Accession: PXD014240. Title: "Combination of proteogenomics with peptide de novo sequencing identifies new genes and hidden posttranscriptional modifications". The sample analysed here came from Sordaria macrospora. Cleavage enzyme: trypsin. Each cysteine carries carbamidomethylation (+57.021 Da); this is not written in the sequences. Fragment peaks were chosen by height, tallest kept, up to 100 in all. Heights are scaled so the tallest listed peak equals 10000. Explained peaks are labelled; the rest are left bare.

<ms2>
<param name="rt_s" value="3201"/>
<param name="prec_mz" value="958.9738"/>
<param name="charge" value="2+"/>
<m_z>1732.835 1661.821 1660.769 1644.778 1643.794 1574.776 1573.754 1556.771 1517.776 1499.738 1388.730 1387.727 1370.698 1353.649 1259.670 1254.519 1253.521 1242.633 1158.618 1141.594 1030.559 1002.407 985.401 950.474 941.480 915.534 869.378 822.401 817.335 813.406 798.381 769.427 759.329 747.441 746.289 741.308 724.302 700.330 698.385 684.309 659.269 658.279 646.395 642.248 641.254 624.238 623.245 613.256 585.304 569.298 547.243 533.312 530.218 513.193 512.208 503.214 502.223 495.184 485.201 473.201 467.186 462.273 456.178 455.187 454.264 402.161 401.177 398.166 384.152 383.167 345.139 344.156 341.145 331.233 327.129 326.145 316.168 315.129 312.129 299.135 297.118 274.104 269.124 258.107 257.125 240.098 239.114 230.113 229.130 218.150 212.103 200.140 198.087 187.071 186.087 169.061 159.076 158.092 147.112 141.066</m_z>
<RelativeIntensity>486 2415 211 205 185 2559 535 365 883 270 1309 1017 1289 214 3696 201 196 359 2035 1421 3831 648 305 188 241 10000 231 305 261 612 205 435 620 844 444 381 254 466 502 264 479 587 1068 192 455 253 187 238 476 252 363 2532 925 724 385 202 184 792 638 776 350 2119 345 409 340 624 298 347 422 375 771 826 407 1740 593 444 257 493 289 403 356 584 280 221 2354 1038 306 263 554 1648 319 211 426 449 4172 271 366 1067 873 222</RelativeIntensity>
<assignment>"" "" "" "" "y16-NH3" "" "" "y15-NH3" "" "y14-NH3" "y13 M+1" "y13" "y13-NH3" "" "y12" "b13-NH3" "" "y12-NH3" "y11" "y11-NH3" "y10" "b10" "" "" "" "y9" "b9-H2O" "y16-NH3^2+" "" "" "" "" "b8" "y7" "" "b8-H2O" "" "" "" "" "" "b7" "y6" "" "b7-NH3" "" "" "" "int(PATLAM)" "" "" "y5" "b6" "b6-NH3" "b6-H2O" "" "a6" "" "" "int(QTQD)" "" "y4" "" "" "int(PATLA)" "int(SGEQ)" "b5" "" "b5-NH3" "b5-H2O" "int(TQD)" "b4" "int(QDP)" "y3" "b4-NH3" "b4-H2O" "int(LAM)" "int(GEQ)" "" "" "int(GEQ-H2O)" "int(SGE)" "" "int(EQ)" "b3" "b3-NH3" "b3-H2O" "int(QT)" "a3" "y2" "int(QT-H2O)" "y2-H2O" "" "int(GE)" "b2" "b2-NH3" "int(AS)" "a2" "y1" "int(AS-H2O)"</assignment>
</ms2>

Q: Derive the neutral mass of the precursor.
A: It is 1915.933 Da, since (m/z − 1.00728) × 2 gives that value.

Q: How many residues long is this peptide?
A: Residues: 19.

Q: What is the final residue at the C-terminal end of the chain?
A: Lysine (K)

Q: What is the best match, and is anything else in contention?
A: NAASGEQTQDPATLAMLAK
Posterior probability: 0.99

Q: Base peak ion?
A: m/z 915.534, ion y9, the last 9 residues (PATLAMLAK), charge 1+.

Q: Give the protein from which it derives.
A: Uncharacterized protein (SMACR_02079, A0A8S8ZK81), residues 154 to 172.

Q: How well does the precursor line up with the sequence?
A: Referenced to the computed m/z of 958.9727, the error is +1.1 ppm.